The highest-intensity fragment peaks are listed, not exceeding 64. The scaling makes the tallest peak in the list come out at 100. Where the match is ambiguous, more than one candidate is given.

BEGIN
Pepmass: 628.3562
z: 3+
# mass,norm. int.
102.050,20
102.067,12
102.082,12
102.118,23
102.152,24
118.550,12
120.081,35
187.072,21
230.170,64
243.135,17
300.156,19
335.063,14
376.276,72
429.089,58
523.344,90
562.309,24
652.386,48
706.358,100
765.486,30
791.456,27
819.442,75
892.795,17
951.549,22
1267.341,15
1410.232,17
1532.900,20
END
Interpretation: (tmt)-TSGSSGLLGELEFK(tmt) (99%)
Modified residues: a TMT 6/10/11-plex tag on the N-terminus and a TMT 6/10/11-plex tag on K14
Molecular formula: C78[13C]8H141N17[15N]2O27
Theoretical neutral mass: 1882.0453 Da
Precursor mass error: +0.8 ppm
Share of listed intensity explained: 64%
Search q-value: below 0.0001
Measured neutral mass: 1882.047 Da
Labelled peaks:
* 376.28 = y1
* 523.34 = y2
* 652.39 = y3
* 562.31 = b4
* 706.36 = b6
* 819.44 = b7
* 187.07 = int. GE
* 243.14 = int. EL
* 300.16 = int. LGE
* 120.08 = imm F
* 230.17 = whole tag

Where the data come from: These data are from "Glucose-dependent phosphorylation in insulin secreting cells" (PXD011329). This sample is of Rattus norvegicus origin. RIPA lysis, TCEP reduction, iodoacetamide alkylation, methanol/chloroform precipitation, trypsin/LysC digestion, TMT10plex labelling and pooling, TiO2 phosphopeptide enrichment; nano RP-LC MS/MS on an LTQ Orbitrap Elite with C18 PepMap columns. Sample conditions: strain: INS-1E; material: cell lysate; medium: Krebs-Ringer bicarbonate HEPES buffer; multiplexed conditions: high glucose 16.7 mM and low glucose 2.5 mM at 5, 30 and 60 min. Digestion of the proteins employed trypsin. The experiment used LTQ Orbitrap Elite as its mass spectrometer.